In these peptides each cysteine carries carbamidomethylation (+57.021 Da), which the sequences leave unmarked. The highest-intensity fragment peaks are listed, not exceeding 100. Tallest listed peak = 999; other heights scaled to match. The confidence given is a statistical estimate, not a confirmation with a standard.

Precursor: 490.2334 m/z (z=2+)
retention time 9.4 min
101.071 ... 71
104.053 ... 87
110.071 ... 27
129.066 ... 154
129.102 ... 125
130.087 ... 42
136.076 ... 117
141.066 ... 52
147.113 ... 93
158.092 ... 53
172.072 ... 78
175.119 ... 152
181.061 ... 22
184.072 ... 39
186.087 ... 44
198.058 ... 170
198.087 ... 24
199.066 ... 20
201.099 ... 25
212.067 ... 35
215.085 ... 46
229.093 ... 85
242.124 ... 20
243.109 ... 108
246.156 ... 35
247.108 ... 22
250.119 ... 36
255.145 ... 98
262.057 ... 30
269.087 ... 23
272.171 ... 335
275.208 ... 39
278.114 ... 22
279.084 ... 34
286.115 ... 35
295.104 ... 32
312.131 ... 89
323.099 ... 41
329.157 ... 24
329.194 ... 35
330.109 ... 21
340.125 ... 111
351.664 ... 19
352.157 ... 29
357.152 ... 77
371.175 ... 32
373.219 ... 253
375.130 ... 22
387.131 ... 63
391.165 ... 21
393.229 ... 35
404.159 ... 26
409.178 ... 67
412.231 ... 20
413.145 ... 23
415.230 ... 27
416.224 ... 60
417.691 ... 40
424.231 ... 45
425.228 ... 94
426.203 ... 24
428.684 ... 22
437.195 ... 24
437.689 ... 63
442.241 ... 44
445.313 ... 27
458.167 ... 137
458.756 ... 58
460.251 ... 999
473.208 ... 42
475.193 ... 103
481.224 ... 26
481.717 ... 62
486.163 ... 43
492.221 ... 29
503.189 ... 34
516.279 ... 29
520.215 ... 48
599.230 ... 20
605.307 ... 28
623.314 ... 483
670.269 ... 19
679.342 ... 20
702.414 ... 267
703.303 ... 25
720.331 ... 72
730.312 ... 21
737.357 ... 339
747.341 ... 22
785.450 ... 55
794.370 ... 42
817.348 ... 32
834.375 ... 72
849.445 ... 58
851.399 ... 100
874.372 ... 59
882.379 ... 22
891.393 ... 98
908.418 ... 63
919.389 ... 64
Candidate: AGNNYSTPR (confident, 99%)
Formula: C40H62N14O15
Calculated mass: 978.4519 Da
Precursor mass error: +0.3 ppm
Share of listed intensity explained: 59%
Residues whose order the peaks leave open: none
Assignments:
y4 460.251
y5 623.314
y6 737.357
y2 272.171
y3 373.219
b2 129.066
y1 175.119
imm(Y) 136.076
b4-NH3 340.125
b3 243.109
y7 851.399
y2-NH3 255.145
y8-NH3 891.393
internal NN 229.093
internal GN 172.072
b4 357.152
y7-NH3 834.375
y6-NH3 720.331
a2 101.071
y8 908.418
parent-NH3++ 481.717
y1-NH3 158.092
b5 520.215
y4-H2O 442.241
y7-NH3++ 417.691
internal NY-CO 250.119
internal GNN 286.115
b5-NH3 503.189
a5 492.221
y5-H2O 605.307
parent-H2O++ 481.224
internal NN-CO 201.099
a4 329.157
y7++ 426.203
internal NY 278.114

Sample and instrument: Proteins were proteolysed with trypsin. Note that the data were acquired on Orbitrap Exploris 480 with HCD fragmentation.